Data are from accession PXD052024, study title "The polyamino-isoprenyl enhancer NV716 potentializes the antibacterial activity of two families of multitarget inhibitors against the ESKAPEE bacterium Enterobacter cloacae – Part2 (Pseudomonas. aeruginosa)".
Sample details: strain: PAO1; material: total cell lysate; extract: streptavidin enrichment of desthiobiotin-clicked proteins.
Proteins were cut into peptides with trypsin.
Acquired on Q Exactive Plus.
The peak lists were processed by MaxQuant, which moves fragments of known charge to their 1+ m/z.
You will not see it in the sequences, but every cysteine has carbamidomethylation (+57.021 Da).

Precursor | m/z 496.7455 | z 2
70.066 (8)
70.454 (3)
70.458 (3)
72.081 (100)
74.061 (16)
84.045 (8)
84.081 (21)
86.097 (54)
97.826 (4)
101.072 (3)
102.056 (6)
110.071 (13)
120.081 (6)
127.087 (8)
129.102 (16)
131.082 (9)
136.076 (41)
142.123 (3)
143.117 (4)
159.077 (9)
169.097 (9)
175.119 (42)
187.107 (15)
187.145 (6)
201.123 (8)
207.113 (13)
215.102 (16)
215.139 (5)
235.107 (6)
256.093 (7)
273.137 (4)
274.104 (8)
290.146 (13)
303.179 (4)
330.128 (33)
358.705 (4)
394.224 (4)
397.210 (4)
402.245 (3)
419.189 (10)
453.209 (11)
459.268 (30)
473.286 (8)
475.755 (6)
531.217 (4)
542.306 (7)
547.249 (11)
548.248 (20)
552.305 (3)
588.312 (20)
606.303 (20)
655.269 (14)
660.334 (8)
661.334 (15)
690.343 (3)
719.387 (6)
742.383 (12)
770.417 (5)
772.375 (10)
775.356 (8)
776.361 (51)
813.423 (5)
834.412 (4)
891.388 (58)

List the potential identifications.
ASDLM[Oxidation]GVQR (99%)

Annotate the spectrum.
y1 175.119
y2 303.179
y3 402.245
y4 459.268
y5 606.303
y6 719.387
y7 834.412
b2 159.077
b3 274.104
y5-64 542.306
y7-64 770.417
b3-18 256.093
a2 131.082
imm. V 72.081
imm. Q-17 84.045
imm. L/I 86.097
imm. Q 101.072

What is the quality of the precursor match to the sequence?
Expected m/z 496.7451; deviation +0.8 ppm.

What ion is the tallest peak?
m/z 72.081 represents imm. V, namely the immonium ion of valine.